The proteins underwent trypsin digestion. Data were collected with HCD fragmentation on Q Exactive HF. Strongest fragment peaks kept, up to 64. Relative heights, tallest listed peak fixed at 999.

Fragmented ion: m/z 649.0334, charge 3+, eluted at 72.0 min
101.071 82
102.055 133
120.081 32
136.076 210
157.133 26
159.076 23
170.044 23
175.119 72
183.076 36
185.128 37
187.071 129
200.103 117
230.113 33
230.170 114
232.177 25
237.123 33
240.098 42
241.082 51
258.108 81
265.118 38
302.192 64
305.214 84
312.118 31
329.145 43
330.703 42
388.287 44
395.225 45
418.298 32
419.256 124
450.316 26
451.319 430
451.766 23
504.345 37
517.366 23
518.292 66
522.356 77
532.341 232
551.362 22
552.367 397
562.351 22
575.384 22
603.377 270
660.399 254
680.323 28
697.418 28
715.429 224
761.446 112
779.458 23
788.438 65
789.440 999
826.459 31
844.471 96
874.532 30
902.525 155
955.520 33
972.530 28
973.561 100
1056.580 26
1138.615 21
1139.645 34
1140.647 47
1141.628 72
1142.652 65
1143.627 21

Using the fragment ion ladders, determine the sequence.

The precursor sits at m/z 649.0334 with charge 3+, so the neutral mass is 1944.078 Da.

y series, C-terminal residue first, counted from water plus a proton (19.018):
y1 451.319: +432.301 = K(+304.21)
y2 552.367: +101.048 = T
y3 715.429: +163.062 = Y
y4 844.471: +129.042 = E
y5 972.530: +128.059 = Q
Going from the last y ion to the whole peptide (MH+): 972.56 = an unresolved gap

b series read N-terminus first; origin at a proton (1.007):
b1 419.256: +418.249 = N with the terminal +304.21
b2 532.341: +113.085 = L/I
b3 603.377: +71.036 = A
b4 660.399: +57.022 = G
b5 789.440: +129.041 = E
b6 902.525: +113.085 = L/I
b7 973.561: +71.036 = A

Matched to (tmtpro)-NLAGEIAQEYTK(tmtpro), 1944.081 Da calc. Note that the steps do not separate L from I.

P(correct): 0.99
Peak identities:
* 451.319 = y1
* 552.367 = y2
* 715.429 = y3
* 844.471 = y4
* 972.530 = y5
* 419.256 = b1
* 532.341 = b2
* 603.377 = b3
* 660.399 = b4
* 789.440 = b5
* 902.525 = b6
* 973.561 = b7
* 697.418 = y3-H2O
* 826.459 = y4-H2O
* 504.345 = a2
* 575.384 = a3
* 761.446 = a5
* 874.532 = a6
* 157.133 = internal LA-CO
* 159.076 = internal GE-CO
* 185.128 = internal LA
* 187.071 = internal GE
* 200.103 = internal AQ
* 230.113 = internal QE-CO
* 237.123 = internal YT-CO
* 240.098 = internal QE-H2O
* 258.108 = internal QE
* 265.118 = internal YT
* 329.145 = internal AQE
* 101.071 = imm(Q)
* 102.055 = imm(E)
* 136.076 = imm(Y)
* 305.214 = tag ion